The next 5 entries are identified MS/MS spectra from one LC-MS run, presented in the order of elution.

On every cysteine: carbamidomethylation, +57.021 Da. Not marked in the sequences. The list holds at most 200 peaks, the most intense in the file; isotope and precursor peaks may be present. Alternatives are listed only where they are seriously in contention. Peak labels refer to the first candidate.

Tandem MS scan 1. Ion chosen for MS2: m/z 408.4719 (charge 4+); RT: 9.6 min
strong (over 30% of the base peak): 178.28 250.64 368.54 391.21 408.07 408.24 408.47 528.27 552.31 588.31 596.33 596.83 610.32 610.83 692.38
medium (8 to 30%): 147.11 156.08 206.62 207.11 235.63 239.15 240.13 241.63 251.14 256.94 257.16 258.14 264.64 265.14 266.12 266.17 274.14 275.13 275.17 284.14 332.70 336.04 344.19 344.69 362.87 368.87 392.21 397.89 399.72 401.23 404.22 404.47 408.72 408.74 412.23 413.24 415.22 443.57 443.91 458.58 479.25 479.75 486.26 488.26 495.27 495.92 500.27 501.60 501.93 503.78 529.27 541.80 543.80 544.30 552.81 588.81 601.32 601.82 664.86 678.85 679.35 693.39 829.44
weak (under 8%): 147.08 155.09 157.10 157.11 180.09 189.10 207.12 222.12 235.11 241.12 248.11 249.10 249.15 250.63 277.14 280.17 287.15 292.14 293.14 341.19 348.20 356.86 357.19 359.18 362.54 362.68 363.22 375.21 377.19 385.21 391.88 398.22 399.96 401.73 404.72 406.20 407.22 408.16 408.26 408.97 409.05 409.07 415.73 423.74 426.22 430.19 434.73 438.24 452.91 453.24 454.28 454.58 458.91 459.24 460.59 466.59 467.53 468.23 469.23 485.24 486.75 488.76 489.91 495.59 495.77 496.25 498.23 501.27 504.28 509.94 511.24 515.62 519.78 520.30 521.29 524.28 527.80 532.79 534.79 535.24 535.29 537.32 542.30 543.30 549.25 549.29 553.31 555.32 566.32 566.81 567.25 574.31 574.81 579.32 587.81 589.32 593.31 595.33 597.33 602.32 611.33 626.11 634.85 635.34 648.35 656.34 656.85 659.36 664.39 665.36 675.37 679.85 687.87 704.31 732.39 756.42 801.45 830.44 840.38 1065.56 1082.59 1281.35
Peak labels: y1 +K = 147.11; y2 +Q = 275.17; y3 +H = 412.23; y3 2+ = 206.62; y4 +H = 549.29; y8 2+ = 503.78; y9 2+ +P = 552.31; y9 3+ = 368.54; b2 +SF = 235.11; b3 +R = 391.21; b4 +H = 528.27; b4 2+ = 264.64; b7 2+ +PSR = 434.73; b9 +LT = 1082.59; b9 2+ = 541.80; b10 2+ +H = 610.32; b11 2+ +H = 678.85; b11 3+ = 452.91; b12 3+ +Q = 495.59; y2-H2O = 257.16; y2-NH3 = 258.14; y8-NH3 2+ = 495.27; y9-H2O 2+ = 543.30; y9-NH3 2+ = 543.80; b4-NH3 = 511.24; b7-NH3 2+ = 426.22; b9-NH3 = 1065.56; b9-H2O 2+ = 532.79; b10-H2O 2+ = 601.32; b10-NH3 2+ = 601.82; a2 = 207.11; a3 = 363.22; a4 = 500.27; p-NH3 4+ = 404.22; p 4+ = 408.47; p 3+ = 544.30; int(PSR) = 341.19; int(PSRL) = 454.28; int(PSRLT) = 555.32; int(PSRLTH) = 692.38; y3 2+ isotope = 207.12; b4 2+ isotope = 265.14; y9 3+ isotope = 368.87; b3 isotope = 392.21; p-NH3 4+ isotope = 404.47; p-NH3 4+ 2nd isotope = 404.72; p 4+ isotope = 408.72; p 4+ 2nd isotope = 408.97; y8-NH3 2+ isotope = 495.77; b12 3+ isotope = 495.92; b12 3+ 2nd isotope = 496.25; a4 isotope = 501.27; y8 2+ isotope = 504.28; b4 isotope = 529.27; b9 2+ isotope = 542.30; y9 2+ isotope = 552.81; y9 2+ 2nd isotope = 553.31; b10-NH3 2+ isotope = 602.32; b10 2+ isotope = 610.83; b10 2+ 2nd isotope = 611.33; b11 2+ isotope = 679.35; b11 2+ 2nd isotope = 679.85; int(PSRLTH) isotope = 693.39
Call: SFRHPSRLTHHQK - 99%
Modifications: none | Mass error: -0.9 ppm | Intensity explained: 44% | Neutral mass: 1629.858 Da

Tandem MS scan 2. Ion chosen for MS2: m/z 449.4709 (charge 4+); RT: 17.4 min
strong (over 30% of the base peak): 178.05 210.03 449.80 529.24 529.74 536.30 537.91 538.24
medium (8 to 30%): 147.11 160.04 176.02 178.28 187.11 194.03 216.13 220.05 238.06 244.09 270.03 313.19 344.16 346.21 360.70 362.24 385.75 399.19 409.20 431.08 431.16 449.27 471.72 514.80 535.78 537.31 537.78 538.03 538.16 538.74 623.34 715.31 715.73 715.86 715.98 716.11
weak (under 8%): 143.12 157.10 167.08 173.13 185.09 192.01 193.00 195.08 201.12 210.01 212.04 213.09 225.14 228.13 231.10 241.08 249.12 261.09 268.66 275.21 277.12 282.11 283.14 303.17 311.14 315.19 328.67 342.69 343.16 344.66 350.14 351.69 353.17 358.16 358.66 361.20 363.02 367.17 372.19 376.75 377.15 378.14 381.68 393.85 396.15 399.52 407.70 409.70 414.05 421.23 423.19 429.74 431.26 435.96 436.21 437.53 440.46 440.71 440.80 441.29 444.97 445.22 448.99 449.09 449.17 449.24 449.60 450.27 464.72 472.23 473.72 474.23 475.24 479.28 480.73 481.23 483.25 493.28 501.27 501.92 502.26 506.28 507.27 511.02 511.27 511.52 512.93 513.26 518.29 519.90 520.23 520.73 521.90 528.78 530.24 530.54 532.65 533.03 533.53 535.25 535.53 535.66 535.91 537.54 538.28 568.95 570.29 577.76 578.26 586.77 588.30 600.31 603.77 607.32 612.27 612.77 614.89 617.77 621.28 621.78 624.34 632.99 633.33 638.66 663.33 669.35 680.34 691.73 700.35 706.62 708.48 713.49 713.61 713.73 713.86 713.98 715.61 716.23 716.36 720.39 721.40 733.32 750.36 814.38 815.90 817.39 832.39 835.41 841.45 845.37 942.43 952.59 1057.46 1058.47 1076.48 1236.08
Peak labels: y1 +K = 147.11; y2 +K = 275.21; y3 +S = 362.24; y4 2+ +S = 225.14; y5 +S = 536.30; y5 2+ = 268.66; y6 +S = 623.34; y7 +P = 720.39; y7 2+ = 360.70; y8 +D = 835.41; y11 2+ +HVQ = 600.31; y14 3+ +HSL = 512.93; b3 +EEH = 396.15; b6 +SLH = 733.32; b6 2+ = 367.17; b7 +V = 832.39; b8 2+ +Q = 480.73; b9 2+ +D = 538.24; b10 2+ +P = 586.77; y4-H2O = 431.26; y4-H2O 2+ = 216.13; y5-H2O = 518.29; y6-H2O 2+ = 303.17; y7-H2O 2+ = 351.69; y9-NH3 2+ = 473.72; b2-H2O = 241.08; b3-H2O = 378.14; b6-H2O = 715.31; b6-H2O 2+ = 358.16; b7-H2O = 814.38; b7-H2O 2+ = 407.70; b8-H2O = 942.43; b8-H2O 2+ = 471.72; b9-H2O = 1057.46; b9-H2O 2+ = 529.24; b10-H2O 2+ = 577.76; b11-H2O 2+ = 621.28; a2 = 231.10; p-H2O 4+ = 444.97; p-NH3 4+ = 445.22; int(VQD) = 343.16; int(HSLH) = 475.24; b6-H2O 2+ isotope = 358.66; y7 2+ isotope = 361.20; b8-H2O 2+ isotope = 472.23; y9-NH3 2+ isotope = 474.23; y14 3+ isotope = 513.26; b9-H2O 2+ isotope = 529.74; b9-H2O 2+ 2nd isotope = 530.24; y5 isotope = 537.31; b9 2+ isotope = 538.74; b11-H2O 2+ isotope = 621.78; y6 isotope = 624.34; y7 isotope = 721.40; b9-H2O isotope = 1058.47
Call: EEHSLHVQDPSSSSKK - 99%
Modifications: none | Mass error: +0.0 ppm | Intensity explained: 30% | Neutral mass: 1793.854 Da

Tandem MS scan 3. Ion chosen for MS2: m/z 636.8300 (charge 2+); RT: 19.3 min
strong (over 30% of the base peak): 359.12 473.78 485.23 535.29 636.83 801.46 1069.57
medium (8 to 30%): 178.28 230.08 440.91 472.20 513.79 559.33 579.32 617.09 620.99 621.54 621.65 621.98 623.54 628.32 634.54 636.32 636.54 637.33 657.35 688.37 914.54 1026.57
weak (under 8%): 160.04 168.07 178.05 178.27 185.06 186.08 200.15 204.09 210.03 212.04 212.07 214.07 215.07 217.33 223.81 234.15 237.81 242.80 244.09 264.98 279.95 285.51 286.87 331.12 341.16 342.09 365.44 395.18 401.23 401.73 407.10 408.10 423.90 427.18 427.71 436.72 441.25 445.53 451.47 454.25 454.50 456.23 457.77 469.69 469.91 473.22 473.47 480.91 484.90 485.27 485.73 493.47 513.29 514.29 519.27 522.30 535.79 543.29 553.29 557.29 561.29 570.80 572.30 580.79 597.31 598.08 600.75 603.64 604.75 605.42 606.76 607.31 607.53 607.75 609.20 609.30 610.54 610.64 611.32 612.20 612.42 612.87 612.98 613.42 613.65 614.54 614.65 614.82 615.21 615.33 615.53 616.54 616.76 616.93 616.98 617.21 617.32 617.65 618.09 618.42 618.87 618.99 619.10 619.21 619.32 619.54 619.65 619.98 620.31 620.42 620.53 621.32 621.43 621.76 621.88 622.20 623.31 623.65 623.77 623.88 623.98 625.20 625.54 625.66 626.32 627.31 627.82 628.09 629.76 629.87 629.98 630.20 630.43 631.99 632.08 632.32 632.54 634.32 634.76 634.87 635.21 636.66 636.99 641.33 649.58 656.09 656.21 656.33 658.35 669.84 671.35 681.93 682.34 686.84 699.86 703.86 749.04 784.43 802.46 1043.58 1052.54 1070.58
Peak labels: y4 = 559.33; y5 +E = 688.37; y6 +I = 801.46; y6 2+ = 401.23; y7 +I = 914.54; y7 2+ = 457.77; y8 +E = 1043.58; y8 2+ = 522.30; y9 2+ +N = 579.32; b2 +DN = 230.08; b3 +E = 359.12; b4 +I = 472.20; y5-NH3 = 671.35; y6-NH3 = 784.43; y8-H2O 2+ = 513.29; y9-NH3 2+ = 570.80; b2-H2O = 212.07; b3-NH3 = 342.09; a3 = 331.12; p-NH3 2+ = 628.32; p 2+ = 636.83; p 2+ isotope = 637.33; y6 isotope = 802.46
Call: DNEIIEQQRK - 99%
Modifications: none | Mass error: -1.2 ppm | Intensity explained: 28% | Neutral mass: 1271.645 Da

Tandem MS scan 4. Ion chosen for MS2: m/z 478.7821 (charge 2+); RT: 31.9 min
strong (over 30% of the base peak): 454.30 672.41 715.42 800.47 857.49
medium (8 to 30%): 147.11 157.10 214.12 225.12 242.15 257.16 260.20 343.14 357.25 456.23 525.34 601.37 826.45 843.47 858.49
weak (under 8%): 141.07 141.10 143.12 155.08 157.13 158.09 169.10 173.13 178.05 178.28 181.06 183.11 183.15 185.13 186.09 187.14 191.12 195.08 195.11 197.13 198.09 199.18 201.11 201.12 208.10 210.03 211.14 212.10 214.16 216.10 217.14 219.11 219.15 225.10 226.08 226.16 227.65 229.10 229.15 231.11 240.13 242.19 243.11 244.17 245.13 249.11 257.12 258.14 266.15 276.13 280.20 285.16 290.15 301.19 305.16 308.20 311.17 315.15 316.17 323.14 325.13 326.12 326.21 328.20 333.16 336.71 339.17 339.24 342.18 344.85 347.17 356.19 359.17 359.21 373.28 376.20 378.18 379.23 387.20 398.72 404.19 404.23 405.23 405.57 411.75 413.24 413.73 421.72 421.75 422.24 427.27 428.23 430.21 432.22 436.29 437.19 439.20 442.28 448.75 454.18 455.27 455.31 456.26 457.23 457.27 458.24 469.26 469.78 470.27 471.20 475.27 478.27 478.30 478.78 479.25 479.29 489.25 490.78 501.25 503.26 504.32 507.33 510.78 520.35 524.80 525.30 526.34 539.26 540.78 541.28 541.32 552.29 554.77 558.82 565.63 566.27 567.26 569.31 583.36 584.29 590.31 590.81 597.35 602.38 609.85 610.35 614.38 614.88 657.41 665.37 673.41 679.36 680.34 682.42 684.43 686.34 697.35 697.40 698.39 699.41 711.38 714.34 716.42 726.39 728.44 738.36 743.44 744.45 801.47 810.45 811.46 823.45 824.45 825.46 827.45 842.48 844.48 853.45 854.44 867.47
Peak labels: y1 +K = 147.11; y2 +L = 260.20; y3 +P = 357.25; y4 +P = 454.30; y5 +A = 525.34; y6 +F = 672.41; y6 2+ = 336.71; y7 +A = 743.44; y8 +G = 800.47; y9 +G = 857.49; b2 +VG = 157.10; b3 +G = 214.12; b4 +A = 285.16; b5 +F = 432.22; b6 +A = 503.26; b9 +PPL = 810.45; y2-H2O = 242.19; y3-H2O = 339.24; y4-H2O = 436.29; b8-H2O = 679.36; a4 = 257.16; a5 = 404.23; a6 = 475.27; p-H2O 2+ = 469.78; p-NH3 2+ = 470.27; int(AP-CO) = 141.10; int(AP) = 169.10; int(PL-CO) = 183.15; int(GGA) = 186.09; int(AF-CO) = 191.12; int(PP) = 195.11; int(PL) = 211.14; int(AF) = 219.11; int(APP) = 266.15; int(GAF) = 276.13; int(AFA) = 290.15; int(PPL) = 308.20; int(FAP) = 316.17; int(GGAF) = 333.16; int(GAFA) = 347.17; int(APPL) = 379.23; int(AFAP) = 387.20; a5 isotope = 405.23; y4 isotope = 455.31; y5 isotope = 526.34; y6 isotope = 673.41; y7 isotope = 744.45; y8 isotope = 801.47; y9 isotope = 858.49
Call: VGGAFAPPLK - 99%
Modifications: none | Mass error: +0.6 ppm | Intensity explained: 52% | Neutral mass: 955.550 Da

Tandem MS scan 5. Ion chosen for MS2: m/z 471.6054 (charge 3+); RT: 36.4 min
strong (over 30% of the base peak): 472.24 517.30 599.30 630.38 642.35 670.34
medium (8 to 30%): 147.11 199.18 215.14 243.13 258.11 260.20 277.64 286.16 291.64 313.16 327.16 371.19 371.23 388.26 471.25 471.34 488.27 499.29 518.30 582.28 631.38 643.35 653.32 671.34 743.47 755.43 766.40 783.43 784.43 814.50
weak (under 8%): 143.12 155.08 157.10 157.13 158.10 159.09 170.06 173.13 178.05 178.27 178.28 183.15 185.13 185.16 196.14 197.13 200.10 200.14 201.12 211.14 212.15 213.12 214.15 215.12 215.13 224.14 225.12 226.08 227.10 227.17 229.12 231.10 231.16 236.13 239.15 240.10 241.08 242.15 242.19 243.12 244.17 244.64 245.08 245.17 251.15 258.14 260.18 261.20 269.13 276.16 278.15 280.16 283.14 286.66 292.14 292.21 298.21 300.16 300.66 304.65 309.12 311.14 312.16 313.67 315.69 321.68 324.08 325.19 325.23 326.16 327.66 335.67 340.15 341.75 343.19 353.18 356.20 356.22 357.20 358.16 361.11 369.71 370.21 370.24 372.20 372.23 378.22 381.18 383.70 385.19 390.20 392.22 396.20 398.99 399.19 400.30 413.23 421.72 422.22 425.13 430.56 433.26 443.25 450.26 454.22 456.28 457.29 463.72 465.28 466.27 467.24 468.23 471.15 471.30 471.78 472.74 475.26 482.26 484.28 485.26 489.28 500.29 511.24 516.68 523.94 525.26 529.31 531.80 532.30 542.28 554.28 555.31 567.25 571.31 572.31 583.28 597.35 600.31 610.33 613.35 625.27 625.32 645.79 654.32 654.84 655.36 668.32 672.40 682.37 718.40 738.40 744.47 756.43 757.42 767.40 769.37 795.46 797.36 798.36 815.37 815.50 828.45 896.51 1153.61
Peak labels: y1 +K = 147.11; y2 +I = 260.20; y3 +Q = 388.26; y4 +E = 517.30; y5 +I = 630.38; y5 2+ = 315.69; y6 +L = 743.47; y7 +A = 814.50; b2 +WR = 343.19; b4 2+ +GA = 236.13; b5 +Q = 599.30; b5 2+ = 300.16; b6 +A = 670.34; b6 2+ = 335.67; b7 +L = 783.43; b7 2+ = 392.22; b8 +I = 896.51; b10 +EQ = 1153.61; y2-H2O = 242.19; y3-H2O = 370.24; y3-NH3 = 371.23; y4-H2O = 499.29; y5-NH3 = 613.35; b2-NH3 = 326.16; b4-NH3 = 454.22; b5-NH3 = 582.28; b5-NH3 2+ = 291.64; b6-NH3 = 653.32; b6-NH3 2+ = 327.16; b7-NH3 = 766.40; b7-NH3 2+ = 383.70; a5 = 571.31; a6 = 642.35; a7 = 755.43; int(AL-CO) = 157.13; int(AL) = 185.13; int(LI-CO) = 199.18; int(AQ) = 200.10; int(QI-CO) = 214.15; int(IE-CO) = 215.14; int(IE-H2O) = 225.12; int(LI) = 227.17; int(EQ-H2O) = 240.10; int(QI) = 242.15; int(IE) = 243.13; int(EQ) = 258.11; int(ALI) = 298.21; int(IEQ-H2O) = 353.18; int(LIE) = 356.22; int(IEQ) = 371.19; int(RGAQ) = 413.23; int(LIEQ) = 484.28; immonium W = 159.09; y2 isotope = 261.20; b5-NH3 2+ isotope = 292.14; b5 2+ isotope = 300.66; b6-NH3 2+ isotope = 327.66; int(IEQ) isotope = 372.20; y3-NH3 isotope = 372.23; y4-H2O isotope = 500.29; y4 isotope = 518.30; a5 isotope = 572.31; b5-NH3 isotope = 583.28; b5 isotope = 600.31; y5 isotope = 631.38; a6 isotope = 643.35; b6-NH3 isotope = 654.32; b6 isotope = 671.34; y6 isotope = 744.47; a7 isotope = 756.43; b7-NH3 isotope = 767.40; b7 isotope = 784.43; y7 isotope = 815.50
Call: WRGAQALIEQIK - 99%
Modifications: none | Mass error: +0.6 ppm | Intensity explained: 70% | Neutral mass: 1411.794 Da

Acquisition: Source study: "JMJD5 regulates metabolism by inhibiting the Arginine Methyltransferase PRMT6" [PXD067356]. Species listed for the study: Homo sapiens and Mus musculus. Conditions of this sample: genotype: JMJD5 wild type. Protein cleavage by trypsin. Setup: Orbitrap Fusion Lumos, HCD.